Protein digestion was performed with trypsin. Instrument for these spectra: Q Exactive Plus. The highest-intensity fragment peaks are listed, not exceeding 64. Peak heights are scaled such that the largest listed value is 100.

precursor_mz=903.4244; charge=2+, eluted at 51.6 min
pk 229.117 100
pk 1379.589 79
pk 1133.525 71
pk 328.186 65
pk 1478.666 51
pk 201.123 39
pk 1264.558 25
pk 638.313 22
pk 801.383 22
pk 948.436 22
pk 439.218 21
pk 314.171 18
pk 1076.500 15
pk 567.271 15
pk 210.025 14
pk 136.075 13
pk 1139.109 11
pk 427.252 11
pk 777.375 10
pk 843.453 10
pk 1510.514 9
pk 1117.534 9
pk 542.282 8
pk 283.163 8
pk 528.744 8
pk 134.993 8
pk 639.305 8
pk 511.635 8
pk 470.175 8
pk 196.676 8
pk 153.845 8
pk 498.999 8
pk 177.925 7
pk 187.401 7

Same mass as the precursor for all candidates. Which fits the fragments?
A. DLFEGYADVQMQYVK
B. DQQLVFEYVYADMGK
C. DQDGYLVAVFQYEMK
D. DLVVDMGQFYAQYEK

(D)

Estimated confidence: almost certain
Ion assignments: [(136.075, "imm(Y)"), (201.123, "a2+"), (229.117, "b2+"), (314.171, "internal VVD"), (328.186, "b3+"), (427.252, "b4+"), (439.218, "y3+"), (542.282, "b5+"), (567.271, "y4+"), (638.313, "y5+"), (801.383, "y6+"), (948.436, "y7+"), (1076.500, "y8+"), (1133.525, "y9+"), (1264.558, "y10+"), (1379.589, "y11+"), (1478.666, "y12+")]